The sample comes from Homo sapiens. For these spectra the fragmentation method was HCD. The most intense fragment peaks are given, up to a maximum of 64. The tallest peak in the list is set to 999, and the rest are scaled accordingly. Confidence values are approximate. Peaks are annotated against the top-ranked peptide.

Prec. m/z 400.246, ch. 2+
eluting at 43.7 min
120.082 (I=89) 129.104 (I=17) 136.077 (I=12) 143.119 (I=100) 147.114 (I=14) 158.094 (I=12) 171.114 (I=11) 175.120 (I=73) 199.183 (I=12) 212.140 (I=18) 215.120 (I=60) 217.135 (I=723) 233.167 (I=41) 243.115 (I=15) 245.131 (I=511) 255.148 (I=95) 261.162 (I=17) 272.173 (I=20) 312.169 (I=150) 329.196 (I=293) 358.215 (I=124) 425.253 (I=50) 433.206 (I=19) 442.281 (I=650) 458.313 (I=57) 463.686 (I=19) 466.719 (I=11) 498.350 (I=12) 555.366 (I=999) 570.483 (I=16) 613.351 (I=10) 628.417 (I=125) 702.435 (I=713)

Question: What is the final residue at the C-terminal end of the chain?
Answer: Arginine, R.

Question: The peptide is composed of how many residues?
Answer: 7 residues.

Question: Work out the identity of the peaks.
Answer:
mz,ion
175.12,y1
272.17,y2
329.20,y3
442.28,y4
555.37,y5
702.44,y6
245.13,b2
358.22,b3
158.09,y1-NH3
255.15,y2-NH3
312.17,y3-NH3
425.25,y4-NH3
217.14,a2
143.12,int. LG-CO
171.11,int. LG
233.17,int. FI-CO
261.16,int. FI
120.08,imm F

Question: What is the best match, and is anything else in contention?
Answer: PFILGPR, 99%

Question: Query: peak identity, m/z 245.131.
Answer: The peak at m/z 245.131 belongs to b2, i.e. the first 2 residues (PF), charge 1+.

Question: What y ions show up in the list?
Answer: y1, y2, y3, y4, y5 and y6.

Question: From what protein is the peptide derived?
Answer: Serine/threonine-protein kinase 40 (STK40, Q8N2I9), residues 34 to 40.